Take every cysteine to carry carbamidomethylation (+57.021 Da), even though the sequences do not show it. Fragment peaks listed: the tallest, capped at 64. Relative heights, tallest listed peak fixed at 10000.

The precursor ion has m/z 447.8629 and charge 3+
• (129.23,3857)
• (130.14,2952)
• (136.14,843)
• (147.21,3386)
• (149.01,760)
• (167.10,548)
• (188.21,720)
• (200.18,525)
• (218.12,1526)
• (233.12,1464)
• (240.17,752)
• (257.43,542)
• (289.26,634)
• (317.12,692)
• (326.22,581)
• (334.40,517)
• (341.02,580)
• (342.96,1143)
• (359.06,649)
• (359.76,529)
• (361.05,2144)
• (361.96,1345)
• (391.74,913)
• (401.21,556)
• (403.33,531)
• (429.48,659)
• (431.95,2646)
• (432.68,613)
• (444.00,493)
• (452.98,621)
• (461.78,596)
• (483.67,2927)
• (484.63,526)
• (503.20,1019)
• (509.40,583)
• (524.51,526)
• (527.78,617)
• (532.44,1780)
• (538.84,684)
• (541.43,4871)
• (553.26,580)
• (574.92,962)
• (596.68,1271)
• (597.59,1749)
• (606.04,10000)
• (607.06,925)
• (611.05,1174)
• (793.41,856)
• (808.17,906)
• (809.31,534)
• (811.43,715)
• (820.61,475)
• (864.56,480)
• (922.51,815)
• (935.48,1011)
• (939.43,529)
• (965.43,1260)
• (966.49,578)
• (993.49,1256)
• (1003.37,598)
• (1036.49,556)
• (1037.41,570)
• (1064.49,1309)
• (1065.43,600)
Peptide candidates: {"MEDRDYENAAK": "99%"}
PTMs: none
Monoisotopic mass: 1340.5667 Da
Precursor mass error: +0.1 ppm
Matched intensity: 47%
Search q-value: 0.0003
Source protein: Outer membrane protein assembly factor BamD (bamD, A0A2N9AQJ1)
Residues: 59-69
Labelled peaks: 147.21 -> y1+; 218.12 -> y2+; 289.26 -> y3+; 403.33 -> y4+; 483.67 -> y8++; 541.43 -> y9++; 606.04 -> y10++; 939.43 -> b7+; 129.23 -> y1-H2O+; 200.18 -> y2-H2O+; 1064.49 -> y9-NH3+; 1036.49 -> b8-NH3+; 233.12 -> a2+; 532.44 -> y5+ or b4+; 793.41 -> y7-NH3+ or b6-NH3+; 136.14 -> imm Y; 1065.43 -> y9-NH3+ isotope

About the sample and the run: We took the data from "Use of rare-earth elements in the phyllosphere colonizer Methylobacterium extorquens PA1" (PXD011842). The sample comes from Methylorubrum extorquens PA1. Sample conditions: strain: PA1; material: bacterial cells. Proteolysis was carried out with trypsin. The instrument in this experiment was Orbitrap Fusion; ions were fragmented by HCD. Fragments were measured at unit resolution, so match them within 0.5 m/z.